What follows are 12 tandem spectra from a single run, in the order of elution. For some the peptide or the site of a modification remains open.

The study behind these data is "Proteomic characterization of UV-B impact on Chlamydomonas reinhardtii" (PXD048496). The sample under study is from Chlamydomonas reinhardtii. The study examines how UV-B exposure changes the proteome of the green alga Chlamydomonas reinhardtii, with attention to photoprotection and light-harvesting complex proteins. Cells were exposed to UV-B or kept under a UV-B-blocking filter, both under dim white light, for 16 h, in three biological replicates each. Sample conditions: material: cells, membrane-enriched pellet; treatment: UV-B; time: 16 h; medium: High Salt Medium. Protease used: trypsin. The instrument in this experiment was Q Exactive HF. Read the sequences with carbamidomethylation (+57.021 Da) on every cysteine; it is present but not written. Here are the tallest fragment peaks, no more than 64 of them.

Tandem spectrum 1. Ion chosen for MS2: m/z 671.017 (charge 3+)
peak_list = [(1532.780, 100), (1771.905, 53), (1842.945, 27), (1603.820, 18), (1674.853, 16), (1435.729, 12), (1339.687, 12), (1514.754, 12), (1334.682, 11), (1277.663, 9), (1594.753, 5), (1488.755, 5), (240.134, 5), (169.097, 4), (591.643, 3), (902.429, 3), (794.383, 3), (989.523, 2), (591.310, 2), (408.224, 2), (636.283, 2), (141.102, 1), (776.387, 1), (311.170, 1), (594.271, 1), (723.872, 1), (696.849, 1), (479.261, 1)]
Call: APAPAAPTGPSSPTPGPRPER, 90%
Chemical formula: C87H139N27O28; Theoretical neutral mass: 2010.0283 Da; Intensity explained: 86%; Specificity: one end was not made by the enzyme
Interpreted peaks:
  1277.663 y12
  1334.682 y13
  1435.729 y14
  1532.780 y15
  1603.820 y16
  1674.853 y17
  1771.905 y18
  591.310 y18+++
  1842.945 y19
  169.097 b2
  240.134 b3
  408.224 b5
  479.261 b6
  989.523 y9-NH3
  141.102 a2
  311.170 int APAA
  591.643 y18+++ isotope

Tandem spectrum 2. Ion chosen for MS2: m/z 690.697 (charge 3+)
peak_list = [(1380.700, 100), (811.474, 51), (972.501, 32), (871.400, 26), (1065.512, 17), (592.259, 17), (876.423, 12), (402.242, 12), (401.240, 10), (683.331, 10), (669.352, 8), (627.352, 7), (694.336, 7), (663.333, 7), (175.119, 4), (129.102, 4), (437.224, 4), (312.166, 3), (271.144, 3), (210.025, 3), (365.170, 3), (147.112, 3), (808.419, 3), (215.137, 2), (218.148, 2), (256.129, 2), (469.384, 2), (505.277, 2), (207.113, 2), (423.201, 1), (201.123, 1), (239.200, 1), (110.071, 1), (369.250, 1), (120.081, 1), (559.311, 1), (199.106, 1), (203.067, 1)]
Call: TRTQTLDGVIIAAHGADSSR isolated at M+1, 90%
Chemical formula: C85H145N29O31; Theoretical neutral mass: 2068.0661 Da; Intensity explained: 24%
Interpreted peaks:
  175.119 y1
  592.259 y6
  365.170 y7++
  871.400 y9
  437.224 b8++
  972.501 b9
  369.250 int IIAA
  110.071 immonium H

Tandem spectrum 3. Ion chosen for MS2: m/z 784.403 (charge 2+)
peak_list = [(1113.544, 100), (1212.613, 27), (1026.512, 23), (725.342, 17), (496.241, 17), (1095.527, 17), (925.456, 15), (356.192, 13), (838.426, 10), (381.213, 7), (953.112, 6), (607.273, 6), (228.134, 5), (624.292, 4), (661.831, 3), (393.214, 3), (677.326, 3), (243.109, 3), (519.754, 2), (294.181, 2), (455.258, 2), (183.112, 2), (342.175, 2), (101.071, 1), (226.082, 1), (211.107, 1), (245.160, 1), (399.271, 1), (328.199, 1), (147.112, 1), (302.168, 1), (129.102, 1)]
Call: LNQVSTSLTQN(deam)SFK, 99%
Chemical formula: C67H110N18O25; Theoretical neutral mass: 1566.7890 Da; Intensity explained: 94%
Interpreted peaks:
  147.112 y1
  294.181 y2
  381.213 y3
  496.241 y4
  624.292 y5
  725.342 y6
  838.426 y7
  925.456 y8
  1026.512 y9
  1113.544 y10
  1212.613 y11
  228.134 b2
  356.192 b3
  455.258 b4
  129.102 y1-H2O
  607.273 y5-NH3
  1095.527 y10-H2O
  661.831 y12-H2O++
  211.107 b2-NH3
  328.199 a3
  243.109 int NQ
  302.168 int TSL
  342.175 int NQV
  101.071 immonium Q

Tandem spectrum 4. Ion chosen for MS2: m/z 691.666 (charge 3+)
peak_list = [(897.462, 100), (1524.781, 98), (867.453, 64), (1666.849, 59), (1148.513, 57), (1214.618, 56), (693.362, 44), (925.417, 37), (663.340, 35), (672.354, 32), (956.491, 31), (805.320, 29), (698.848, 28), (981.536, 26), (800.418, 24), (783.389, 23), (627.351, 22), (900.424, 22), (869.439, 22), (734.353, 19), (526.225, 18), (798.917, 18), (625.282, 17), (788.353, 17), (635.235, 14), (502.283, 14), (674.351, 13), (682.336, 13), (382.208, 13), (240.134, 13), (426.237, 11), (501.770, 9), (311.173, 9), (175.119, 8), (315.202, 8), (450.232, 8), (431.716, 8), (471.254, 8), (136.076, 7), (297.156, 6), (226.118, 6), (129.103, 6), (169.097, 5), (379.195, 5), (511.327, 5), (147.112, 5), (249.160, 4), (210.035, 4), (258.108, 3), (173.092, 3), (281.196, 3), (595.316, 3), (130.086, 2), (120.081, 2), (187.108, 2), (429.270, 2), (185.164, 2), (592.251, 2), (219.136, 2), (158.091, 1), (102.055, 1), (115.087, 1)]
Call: none found

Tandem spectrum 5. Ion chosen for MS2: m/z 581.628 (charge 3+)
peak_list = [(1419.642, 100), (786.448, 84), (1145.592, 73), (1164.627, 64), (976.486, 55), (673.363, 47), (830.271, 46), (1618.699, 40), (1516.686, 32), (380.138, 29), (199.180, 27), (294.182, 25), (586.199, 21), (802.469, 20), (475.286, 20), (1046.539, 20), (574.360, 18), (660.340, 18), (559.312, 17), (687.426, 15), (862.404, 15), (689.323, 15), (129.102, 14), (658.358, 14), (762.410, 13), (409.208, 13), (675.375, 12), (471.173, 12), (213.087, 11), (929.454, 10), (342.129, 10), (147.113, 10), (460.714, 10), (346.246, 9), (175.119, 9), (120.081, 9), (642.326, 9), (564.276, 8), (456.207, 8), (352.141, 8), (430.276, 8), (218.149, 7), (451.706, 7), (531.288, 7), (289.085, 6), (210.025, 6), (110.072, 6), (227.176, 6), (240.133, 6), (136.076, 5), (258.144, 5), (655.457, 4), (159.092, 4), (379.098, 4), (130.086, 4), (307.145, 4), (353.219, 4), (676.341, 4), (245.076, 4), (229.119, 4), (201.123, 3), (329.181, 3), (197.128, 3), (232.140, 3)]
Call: LIPDEEDEDLVEKAK, 99%
Chemical formula: C75H123N17O30; Theoretical neutral mass: 1741.8622 Da; Intensity explained: 32%; Specificity: one end was not made by the enzyme
Interpreted peaks:
  147.113 y1
  218.149 y2
  346.246 y3
  475.286 y4
  574.360 y5
  687.426 y6
  802.469 y7
  1046.539 y9
  1419.642 y12
  1516.686 y13
  227.176 b2
  129.102 y1-H2O
  130.086 y1-NH3
  201.123 y2-NH3
  199.180 a2
  329.181 int EKA
  342.129 int PDE
  471.173 int PDEE
  586.199 int PDEED

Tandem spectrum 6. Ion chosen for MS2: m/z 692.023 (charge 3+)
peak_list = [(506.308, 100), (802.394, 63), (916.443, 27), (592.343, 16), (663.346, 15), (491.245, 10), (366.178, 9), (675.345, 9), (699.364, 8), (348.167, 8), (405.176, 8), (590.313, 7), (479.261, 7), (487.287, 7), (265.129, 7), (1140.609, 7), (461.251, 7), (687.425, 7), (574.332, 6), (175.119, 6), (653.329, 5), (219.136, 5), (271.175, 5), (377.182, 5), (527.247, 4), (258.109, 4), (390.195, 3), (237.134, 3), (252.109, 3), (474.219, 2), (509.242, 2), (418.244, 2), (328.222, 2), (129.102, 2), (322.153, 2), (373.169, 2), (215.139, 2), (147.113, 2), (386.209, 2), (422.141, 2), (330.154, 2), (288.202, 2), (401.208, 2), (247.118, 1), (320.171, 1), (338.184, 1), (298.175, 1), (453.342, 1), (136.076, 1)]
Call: (fo)-VHTILISTQHNPDVTNEK, 90%
Chemical formula: C89H144N26O31; Theoretical neutral mass: 2073.0491 Da; Intensity explained: 52%
Interpreted peaks:
  147.113 y1
  390.195 y3
  491.245 y4
  590.313 y5
  802.394 y7
  916.443 y8
  527.247 y9++
  265.129 b2
  366.178 b3
  479.261 b4
  592.343 b5
  129.102 y1-H2O
  373.169 y3-NH3
  474.219 y4-NH3
  247.118 b2-H2O
  348.167 b3-H2O
  461.251 b4-H2O
  574.332 b5-H2O
  687.425 b6-H2O
  1140.609 b10-H2O
  237.134 a2
  338.184 a3
  215.139 int TI
  252.109 int HN
  328.222 int TIL

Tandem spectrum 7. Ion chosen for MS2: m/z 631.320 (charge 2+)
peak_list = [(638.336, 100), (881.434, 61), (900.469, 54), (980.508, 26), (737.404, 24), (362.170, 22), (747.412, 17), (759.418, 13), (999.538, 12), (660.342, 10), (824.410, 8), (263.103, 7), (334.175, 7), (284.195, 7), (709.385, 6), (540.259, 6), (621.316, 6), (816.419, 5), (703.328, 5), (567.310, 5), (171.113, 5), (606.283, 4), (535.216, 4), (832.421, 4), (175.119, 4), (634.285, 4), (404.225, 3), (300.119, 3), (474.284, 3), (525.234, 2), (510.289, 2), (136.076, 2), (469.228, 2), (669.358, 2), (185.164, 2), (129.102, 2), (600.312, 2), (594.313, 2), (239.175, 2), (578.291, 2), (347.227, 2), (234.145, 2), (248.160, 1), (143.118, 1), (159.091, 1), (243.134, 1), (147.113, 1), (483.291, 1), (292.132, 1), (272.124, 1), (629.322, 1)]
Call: (fo)-YAVYVPHTAGR, 85%
Chemical formula: C58H84N16O16; Theoretical neutral mass: 1260.6251 Da; Intensity explained: 53%
Interpreted peaks:
  175.119 y1
  404.225 y4
  638.336 y6
  737.404 y7
  900.469 y8
  999.538 y9
  263.103 b2
  362.170 b3
  525.234 b4
  621.316 y6-NH3
  334.175 a3
  143.118 int AV-CO
  171.113 int AV
  136.076 immonium Y

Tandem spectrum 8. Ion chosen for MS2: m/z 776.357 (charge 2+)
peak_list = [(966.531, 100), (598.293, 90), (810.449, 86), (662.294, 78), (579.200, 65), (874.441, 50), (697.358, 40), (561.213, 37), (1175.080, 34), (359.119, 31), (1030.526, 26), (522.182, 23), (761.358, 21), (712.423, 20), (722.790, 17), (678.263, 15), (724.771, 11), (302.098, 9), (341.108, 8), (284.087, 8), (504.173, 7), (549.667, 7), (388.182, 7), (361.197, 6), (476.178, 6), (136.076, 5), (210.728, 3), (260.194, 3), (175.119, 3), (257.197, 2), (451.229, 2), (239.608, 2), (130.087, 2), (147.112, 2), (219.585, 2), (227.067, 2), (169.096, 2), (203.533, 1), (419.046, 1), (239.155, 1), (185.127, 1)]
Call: (fo)-ESGGYGVIVPQM(ox)RD, 90%
Chemical formula: C65H102N18O24S; Theoretical neutral mass: 1550.7035 Da; Intensity explained: 79%
Interpreted peaks:
  662.294 y5
  761.358 y6
  874.441 y7
  1030.526 y9
  302.098 b3
  359.119 b4
  522.182 b5
  579.200 b6
  678.263 b7
  598.293 y5-CH4SO
  697.358 y6-CH4SO
  810.449 y7-CH4SO
  966.531 y9-CH4SO
  227.067 b2-H2O
  284.087 b3-H2O
  341.108 b4-H2O
  504.173 b5-H2O
  136.076 immonium Y

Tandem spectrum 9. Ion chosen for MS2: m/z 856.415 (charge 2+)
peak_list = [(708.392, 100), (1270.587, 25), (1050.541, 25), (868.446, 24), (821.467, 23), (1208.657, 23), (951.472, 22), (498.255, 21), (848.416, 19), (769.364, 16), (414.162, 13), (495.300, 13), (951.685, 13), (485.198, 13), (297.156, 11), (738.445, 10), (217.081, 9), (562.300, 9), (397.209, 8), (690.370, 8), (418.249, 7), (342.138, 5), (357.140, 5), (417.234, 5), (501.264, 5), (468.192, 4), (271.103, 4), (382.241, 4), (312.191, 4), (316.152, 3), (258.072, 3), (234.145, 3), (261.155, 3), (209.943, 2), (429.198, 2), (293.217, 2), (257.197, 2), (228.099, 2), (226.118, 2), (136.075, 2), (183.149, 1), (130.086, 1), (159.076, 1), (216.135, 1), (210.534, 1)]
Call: (fo)-NDVGALVM(ox)VTGGHNAGR, 40%
Interpreted peaks:
  769.364 y8
  868.446 y9
  258.072 b2
  357.140 b3
  414.162 b4
  485.198 b5
  951.472 y10-CH4SO
  1050.541 y11-CH4SO

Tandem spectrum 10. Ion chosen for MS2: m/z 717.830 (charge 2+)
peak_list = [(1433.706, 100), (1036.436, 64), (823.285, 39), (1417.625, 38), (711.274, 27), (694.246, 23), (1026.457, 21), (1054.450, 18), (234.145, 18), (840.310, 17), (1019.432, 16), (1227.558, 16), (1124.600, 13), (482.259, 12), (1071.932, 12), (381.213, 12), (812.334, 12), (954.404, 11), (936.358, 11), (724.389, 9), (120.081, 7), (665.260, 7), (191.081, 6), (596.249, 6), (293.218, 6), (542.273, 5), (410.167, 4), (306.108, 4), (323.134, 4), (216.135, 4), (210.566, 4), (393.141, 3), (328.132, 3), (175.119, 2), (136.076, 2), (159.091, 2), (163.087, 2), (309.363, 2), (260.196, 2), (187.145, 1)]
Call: KGDSWDELTFSK with a sodium ion in place of a proton (+21.982 Da); the site is not settled, 90%
Interpreted peaks:
  234.145 y2
  381.213 y3
  482.259 y4
  724.389 y6
  323.134 b3
  410.167 b4
  596.249 b5
  711.274 b6
  840.310 b7
  1054.450 b9
  216.135 y2-H2O
  306.108 b3-NH3
  393.141 b4-NH3
  694.246 b6-NH3
  823.285 b7-NH3
  936.358 b8-NH3
  1036.436 b9-H2O
  1026.457 a9
  120.081 immonium F
  159.091 immonium W

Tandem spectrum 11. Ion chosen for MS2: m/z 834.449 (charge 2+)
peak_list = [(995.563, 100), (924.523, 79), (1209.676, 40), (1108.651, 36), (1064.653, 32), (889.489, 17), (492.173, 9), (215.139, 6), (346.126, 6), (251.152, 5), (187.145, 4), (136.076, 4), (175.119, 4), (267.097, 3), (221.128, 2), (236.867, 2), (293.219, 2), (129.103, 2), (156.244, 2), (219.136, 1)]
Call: TLDETLAGD(-h2o)NVGVLLR, 35%
Interpreted peaks:
  175.119 y1
  924.523 y9
  995.563 y10
  1108.651 y11
  215.139 b2
  187.145 a2
  346.126 int DET

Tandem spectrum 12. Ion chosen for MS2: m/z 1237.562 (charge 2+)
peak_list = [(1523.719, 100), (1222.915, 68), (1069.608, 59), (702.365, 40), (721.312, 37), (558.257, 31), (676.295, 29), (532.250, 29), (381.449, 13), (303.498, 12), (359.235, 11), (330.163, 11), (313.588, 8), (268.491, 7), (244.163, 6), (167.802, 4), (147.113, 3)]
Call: (fo)-TSLNNYCAPGYVFDAAGICQPK, 40%
Interpreted peaks:
  147.113 y1
  244.163 y2
  532.250 y4
  702.365 y6
  330.163 b3
  558.257 b5
  721.312 b6